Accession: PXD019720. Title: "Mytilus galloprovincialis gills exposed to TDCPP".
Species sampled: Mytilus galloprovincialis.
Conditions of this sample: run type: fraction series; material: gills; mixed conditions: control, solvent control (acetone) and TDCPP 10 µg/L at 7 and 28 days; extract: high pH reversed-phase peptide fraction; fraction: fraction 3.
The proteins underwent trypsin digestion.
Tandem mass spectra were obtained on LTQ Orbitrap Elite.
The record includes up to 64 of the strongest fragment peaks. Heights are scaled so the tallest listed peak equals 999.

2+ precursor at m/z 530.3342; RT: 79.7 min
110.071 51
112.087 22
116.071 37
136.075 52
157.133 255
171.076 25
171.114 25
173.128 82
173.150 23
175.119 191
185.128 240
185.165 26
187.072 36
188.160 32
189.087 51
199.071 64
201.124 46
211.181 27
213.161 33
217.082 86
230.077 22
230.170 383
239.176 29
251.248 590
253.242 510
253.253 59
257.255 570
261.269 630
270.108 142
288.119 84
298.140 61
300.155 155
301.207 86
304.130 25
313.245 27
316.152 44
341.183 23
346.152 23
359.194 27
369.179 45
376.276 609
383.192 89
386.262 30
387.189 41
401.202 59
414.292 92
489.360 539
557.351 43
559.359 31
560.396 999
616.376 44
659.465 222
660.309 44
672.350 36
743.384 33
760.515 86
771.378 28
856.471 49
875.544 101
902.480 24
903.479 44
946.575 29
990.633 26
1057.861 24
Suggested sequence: LADTVAIK[+229.1629] (confidence 99%)
Precursor mass error: -0.0 ppm
Share of listed intensity explained: 55%
Cleavages seen: 7 of 7
Protein: Cytosolic nonspecific dipeptidase (MGAL_10B086191, A0A8B6FDT4)
Position in protein: 75-82
Precursor neutral mass: 1058.654 Da
Residues the ladder does not order: none
What each peak is:
mz,ion
157.133,a2
171.114,VA internal
173.128,TV-CO internal
185.128,b2
187.072,AD internal
189.087,DT-CO internal
199.071,DT-H2O internal
201.124,TV internal
217.082,DT internal
230.170,cleaved tag
270.108,ADT-H2O internal
288.119,ADT internal
298.140,DTV-H2O internal
300.155,b3
316.152,DTV internal
376.276,y1
383.192,b4-H2O
387.189,ADTV internal
401.202,b4
489.360,y2
560.396,y3
659.465,y4
760.515,y5
875.544,y6
946.575,y7